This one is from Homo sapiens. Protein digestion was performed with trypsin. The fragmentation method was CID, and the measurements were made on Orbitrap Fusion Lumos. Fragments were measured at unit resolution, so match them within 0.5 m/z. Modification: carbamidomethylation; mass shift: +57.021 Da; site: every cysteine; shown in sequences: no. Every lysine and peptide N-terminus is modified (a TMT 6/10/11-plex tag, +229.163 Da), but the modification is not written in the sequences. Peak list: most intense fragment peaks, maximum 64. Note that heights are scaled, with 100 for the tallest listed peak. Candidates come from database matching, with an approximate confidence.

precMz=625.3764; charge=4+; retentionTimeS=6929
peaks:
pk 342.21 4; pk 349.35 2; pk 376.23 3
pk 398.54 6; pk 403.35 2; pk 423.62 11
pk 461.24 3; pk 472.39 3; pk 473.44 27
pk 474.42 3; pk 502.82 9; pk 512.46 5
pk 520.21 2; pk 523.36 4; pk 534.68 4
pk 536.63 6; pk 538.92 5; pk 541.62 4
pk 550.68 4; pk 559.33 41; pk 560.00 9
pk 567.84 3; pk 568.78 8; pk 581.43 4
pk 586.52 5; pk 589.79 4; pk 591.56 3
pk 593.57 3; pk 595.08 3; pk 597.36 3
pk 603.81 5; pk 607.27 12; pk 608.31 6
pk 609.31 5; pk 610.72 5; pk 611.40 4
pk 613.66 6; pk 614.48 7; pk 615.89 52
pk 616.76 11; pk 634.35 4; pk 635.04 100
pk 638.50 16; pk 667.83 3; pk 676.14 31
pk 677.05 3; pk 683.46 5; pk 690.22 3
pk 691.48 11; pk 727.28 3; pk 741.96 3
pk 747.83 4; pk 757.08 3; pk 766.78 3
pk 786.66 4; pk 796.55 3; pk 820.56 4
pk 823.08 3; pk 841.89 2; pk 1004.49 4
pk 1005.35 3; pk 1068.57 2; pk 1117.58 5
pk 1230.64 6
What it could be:
#1 PFGSEEQLLPVEKLPK, 0.99
Modifications: only the fixed ones; Precursor error: +0.0 ppm; Matched intensity: 56%; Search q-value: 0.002; Source protein: U5 small nuclear ribonucleoprotein 200 kDa helicase (SNRNP200, O75643)
Matched peaks:
y1	376.23
y2	473.44
b7++	502.82
b8++	559.33
b9-H2O++ or b9-NH3++	607.27
b9++	615.89
y7++	635.04
y14+++	676.14
y8++	691.48
b8	1117.58
b9	1230.64